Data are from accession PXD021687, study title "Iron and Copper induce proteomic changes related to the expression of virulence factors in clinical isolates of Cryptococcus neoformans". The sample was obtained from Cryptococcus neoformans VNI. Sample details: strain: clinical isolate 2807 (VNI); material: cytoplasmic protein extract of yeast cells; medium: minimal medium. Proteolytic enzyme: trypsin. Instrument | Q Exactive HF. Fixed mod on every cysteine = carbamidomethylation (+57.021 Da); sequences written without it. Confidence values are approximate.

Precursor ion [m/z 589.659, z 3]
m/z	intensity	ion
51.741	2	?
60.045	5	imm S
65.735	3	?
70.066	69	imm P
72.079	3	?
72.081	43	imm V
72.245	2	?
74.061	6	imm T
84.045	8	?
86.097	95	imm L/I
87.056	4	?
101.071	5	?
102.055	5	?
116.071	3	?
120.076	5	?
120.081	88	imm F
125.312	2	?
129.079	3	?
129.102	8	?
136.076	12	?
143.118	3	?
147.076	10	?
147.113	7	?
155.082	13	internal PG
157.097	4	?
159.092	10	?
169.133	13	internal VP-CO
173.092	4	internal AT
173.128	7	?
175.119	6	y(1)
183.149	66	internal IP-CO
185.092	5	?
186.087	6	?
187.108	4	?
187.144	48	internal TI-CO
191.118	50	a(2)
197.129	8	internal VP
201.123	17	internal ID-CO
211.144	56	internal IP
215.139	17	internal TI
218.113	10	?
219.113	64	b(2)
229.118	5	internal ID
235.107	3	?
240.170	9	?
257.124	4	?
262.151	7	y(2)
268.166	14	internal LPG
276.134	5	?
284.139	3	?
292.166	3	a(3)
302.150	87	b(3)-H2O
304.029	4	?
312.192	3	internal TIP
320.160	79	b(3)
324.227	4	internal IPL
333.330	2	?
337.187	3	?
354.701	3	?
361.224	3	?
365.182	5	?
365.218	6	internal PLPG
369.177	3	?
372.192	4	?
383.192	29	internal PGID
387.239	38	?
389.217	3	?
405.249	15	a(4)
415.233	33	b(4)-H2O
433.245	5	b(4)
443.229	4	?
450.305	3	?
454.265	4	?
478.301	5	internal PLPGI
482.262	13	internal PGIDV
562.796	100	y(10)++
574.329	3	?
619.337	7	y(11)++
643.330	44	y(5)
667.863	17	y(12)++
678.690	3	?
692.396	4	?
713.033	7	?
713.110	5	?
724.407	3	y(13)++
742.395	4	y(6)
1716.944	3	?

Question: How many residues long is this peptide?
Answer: Its length is 16 residues.

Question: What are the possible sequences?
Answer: FATIPLPGIDVPFHSR
Confidence: 0.99